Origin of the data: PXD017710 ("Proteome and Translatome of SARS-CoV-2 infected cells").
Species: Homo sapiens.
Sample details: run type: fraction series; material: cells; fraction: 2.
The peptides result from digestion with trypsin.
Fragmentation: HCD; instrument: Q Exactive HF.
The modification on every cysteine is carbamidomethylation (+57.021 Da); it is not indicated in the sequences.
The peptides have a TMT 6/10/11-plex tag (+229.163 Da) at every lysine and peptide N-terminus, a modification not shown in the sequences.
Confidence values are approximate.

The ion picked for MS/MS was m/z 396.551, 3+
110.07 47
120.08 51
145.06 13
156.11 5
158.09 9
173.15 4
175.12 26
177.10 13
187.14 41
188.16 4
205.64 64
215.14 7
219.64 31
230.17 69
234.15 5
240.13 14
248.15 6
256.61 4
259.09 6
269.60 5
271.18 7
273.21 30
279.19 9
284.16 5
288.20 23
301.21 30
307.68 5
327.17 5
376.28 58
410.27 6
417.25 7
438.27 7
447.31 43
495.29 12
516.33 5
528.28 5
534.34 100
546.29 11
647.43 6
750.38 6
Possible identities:
1. AHGFEEIR (0.99)
Modified residues: only the fixed ones
Calculated mass: 1186.6298 Da
Intensity explained: 48%
From protein: Zinc finger ZZ-type and EF-hand domain-containing protein 1 (ZZEF1, O43149)
Protein's organism: Homo sapiens
Residues the ladder does not order: none
Peak labels: 230.17 tag ion, 120.08 imm. F, 110.07 imm. H, 219.64 b2 2+, 301.21 b1, 273.21 a1, 175.12 y1, 288.20 y2, 495.29 b3, 546.29 y4, 158.09 y1-NH3, 438.27 b2, 271.18 y2-NH3, 417.25 y3, 248.15 b3 2+, 410.27 a2, 750.38 y6, 528.28 y4-H2O